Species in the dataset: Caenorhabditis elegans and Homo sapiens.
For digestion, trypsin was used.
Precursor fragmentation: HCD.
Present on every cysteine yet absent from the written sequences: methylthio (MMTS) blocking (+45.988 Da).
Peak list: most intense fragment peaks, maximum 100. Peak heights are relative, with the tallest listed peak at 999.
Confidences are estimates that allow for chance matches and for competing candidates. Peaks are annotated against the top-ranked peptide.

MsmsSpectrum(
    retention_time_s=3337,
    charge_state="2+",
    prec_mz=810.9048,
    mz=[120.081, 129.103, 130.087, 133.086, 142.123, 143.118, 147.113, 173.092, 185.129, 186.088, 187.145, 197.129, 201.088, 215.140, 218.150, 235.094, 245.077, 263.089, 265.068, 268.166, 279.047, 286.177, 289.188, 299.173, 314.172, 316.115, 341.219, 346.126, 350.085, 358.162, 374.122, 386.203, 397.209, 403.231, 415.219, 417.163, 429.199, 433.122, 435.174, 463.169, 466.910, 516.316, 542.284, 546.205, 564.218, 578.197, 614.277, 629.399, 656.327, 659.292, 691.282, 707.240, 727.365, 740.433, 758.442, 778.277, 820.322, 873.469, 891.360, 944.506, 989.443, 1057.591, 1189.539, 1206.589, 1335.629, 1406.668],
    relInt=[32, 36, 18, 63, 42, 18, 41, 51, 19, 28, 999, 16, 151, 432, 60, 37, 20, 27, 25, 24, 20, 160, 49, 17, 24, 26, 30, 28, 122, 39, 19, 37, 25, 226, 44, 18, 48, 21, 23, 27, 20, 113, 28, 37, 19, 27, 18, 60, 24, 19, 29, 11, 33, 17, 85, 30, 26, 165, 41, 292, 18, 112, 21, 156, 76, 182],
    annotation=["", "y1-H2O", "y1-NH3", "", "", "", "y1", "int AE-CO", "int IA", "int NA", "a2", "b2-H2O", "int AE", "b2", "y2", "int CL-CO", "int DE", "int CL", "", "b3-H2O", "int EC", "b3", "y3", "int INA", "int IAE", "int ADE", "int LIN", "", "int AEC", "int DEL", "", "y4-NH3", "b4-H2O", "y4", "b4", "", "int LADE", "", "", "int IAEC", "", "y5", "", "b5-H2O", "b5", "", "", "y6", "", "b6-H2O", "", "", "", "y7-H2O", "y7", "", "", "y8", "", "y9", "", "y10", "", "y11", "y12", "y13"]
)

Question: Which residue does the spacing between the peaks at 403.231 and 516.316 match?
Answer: A gap of 113.085 fits leucine or isoleucine (L/I), residue mass 113.084.

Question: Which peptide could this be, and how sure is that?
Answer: TIAECLADELINAAK, confident

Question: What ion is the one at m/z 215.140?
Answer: At m/z 215.140: b2, corresponding to the first 2 residues (TI), charge 1+.

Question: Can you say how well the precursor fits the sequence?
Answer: The theoretical value, m/z 810.9022, yields a relative error of +3.2 ppm.

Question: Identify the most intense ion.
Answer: The signal at m/z 187.145 corresponds to a2, namely the first 2 residues (TI), charge 1+, minus CO.

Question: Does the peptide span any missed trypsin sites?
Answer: No site was missed.